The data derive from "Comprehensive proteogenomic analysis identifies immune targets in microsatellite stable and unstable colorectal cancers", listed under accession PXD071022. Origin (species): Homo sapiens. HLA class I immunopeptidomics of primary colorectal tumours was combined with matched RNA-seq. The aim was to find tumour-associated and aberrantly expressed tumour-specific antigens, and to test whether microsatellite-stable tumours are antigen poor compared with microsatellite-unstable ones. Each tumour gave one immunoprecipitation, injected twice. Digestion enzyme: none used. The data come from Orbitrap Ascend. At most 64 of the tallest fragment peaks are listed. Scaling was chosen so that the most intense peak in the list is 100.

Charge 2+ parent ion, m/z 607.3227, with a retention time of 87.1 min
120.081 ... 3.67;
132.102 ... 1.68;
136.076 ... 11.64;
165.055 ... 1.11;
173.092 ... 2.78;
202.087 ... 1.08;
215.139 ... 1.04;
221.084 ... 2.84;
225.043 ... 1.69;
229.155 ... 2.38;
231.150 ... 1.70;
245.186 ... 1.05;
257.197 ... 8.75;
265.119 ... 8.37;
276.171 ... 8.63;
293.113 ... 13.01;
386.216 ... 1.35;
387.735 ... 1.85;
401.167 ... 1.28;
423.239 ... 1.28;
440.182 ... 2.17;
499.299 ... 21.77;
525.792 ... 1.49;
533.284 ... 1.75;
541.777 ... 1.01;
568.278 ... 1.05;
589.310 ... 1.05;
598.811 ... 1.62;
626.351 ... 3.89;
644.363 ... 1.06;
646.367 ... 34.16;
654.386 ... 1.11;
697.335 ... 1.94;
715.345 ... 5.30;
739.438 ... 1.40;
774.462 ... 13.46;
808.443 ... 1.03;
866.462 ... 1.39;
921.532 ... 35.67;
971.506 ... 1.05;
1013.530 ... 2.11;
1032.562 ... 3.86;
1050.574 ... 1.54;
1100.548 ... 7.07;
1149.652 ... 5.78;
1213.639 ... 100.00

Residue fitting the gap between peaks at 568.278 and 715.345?
gap=147.067; residue=phenylalanine (F); residue mass=147.068

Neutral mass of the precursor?
Multiplying (m/z − 1.00728) by 2 gives a neutral mass of 1212.631 Da.

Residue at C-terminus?
The residue is leucine or isoleucine (L/I).

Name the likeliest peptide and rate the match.
YEFKFPNRL
P(correct): 99%
Other possibilities: none in contention

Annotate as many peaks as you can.
ion	m/z
Imm-F	120.081
y1	132.102
Imm-Y	136.076
a2	265.119
int FK	276.171
b2	293.113
y6^2	387.735
int FKF	423.239
b3	440.182
y4	499.299
y8^2	525.792
b8^2	541.777
b4	568.278
p-NH3^2	598.811
y5	646.367
b5-H2O	697.335
b5	715.345
y6	774.462
y7	921.532
y8-H2O	1032.562
y8	1050.574
p	1213.639

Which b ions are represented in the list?
b2, b3, b4, b5 and b8.

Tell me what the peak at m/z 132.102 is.
m/z 132.102 = y1; the last residue (L), charge 1+.

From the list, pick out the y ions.
y1, y4, y5, y6, y7 and y8.

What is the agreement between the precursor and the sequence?
Using the theoretical m/z of 607.3218, one obtains an error of +1.4 ppm.